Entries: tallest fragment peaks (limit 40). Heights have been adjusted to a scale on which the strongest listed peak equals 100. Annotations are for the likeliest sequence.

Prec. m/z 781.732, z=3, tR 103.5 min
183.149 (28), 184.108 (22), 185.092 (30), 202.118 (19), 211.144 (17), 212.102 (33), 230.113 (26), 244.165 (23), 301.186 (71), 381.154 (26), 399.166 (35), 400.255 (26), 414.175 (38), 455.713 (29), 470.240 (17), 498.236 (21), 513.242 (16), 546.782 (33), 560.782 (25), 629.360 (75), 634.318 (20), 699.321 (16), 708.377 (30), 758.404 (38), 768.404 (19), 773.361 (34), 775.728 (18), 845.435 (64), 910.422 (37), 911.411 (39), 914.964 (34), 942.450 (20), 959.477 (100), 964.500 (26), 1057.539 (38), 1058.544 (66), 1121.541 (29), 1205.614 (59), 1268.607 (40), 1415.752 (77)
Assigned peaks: int. PI-28 (183.149) | a2 (202.118) | int. PI (211.144) | b2-18 (212.102) | b2 (230.113) | y2 (244.165) | y3 (301.186) | b3-17 (399.166) | y4 (400.255) | int. FEH (414.175) | b7-18^2 (455.713) | b4-17 (498.236) | b8^2 (513.242) | b9-18^2 (560.782) | y7 (629.360) | b10-18^2 (634.318) | y14^2 (708.377) | y8 (758.404) | b6-18 (773.361) | prec-18^3 (775.728) | y9 (845.435) | b7-18 (910.422) | b7-17 (911.411) | y17^2 (914.964) | y10-17 (942.450) | y10 (959.477) | y18^2 (964.500) | y19^2 (1057.539) | y11 (1058.544) | b9-17 (1121.541) | y12 (1205.614) | b10-17 (1268.607) | y14 (1415.752)
Shortlist:
- QTWVFEHPIFVNSEGTAVGPK (prob. 0.99)
Cleavages seen: 14 of 20
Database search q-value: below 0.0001
From protein: Stage V sporulation protein AD (BATR1942_09985, A0ABM5LYG5)
Residues: 7-27
Neutral mass: 2342.174 Da
Order not fixed by the main ion series: Q1-T2, F5-H7, G15-A17, P20-K21

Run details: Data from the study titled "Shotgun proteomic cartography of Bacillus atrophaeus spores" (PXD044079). Organism: Bacillus atrophaeus ATCC 9372. Recorded for this sample: strain: ATCC 9372; material: spores; extract: SDS-PAGE single band, trypsin digest. Digest: trypsin. Instrument: Q Exactive HF.